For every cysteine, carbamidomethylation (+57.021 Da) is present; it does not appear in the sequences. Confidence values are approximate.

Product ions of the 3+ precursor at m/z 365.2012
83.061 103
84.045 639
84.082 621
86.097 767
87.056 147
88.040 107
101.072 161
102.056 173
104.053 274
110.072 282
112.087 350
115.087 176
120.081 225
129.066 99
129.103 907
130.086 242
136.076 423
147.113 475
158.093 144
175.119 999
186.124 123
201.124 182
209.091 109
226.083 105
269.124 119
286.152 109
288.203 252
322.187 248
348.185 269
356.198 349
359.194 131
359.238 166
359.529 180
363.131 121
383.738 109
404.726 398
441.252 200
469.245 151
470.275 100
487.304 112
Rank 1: ERLSNYRR
Confidence: very likely, 90%
Mods: none
Calculated monoisotopic mass: 1092.5788 Da
Bonds covered: 4 of 7
From protein: LOC72520 protein (LOC72520, Q811J2)
Precursor neutral mass: 1092.582 Da
Marked peaks: y1 at 175.119, y5^2+ at 348.185, y6^2+ at 404.726, y7^3+ at 322.187, b2 at 286.152, y1-17 at 158.093, b2-17 at 269.124, b4-17 at 469.245, a1 at 102.056, precursor-18^3+ at 359.194, precursor-17^3+ at 359.529, E-18 immonium at 84.045, L/I immonium at 86.097, N immonium at 87.056, R-17 immonium at 112.087, Y immonium at 136.076

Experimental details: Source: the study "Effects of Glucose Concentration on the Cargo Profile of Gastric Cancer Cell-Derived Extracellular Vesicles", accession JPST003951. Sample source (organism): Mus musculus. Sample conditions: strain: GAN-KP gastric cancer cells; material: extracellular vesicles from conditioned medium. Enzyme: trypsin. Which instrument? Q Exactive.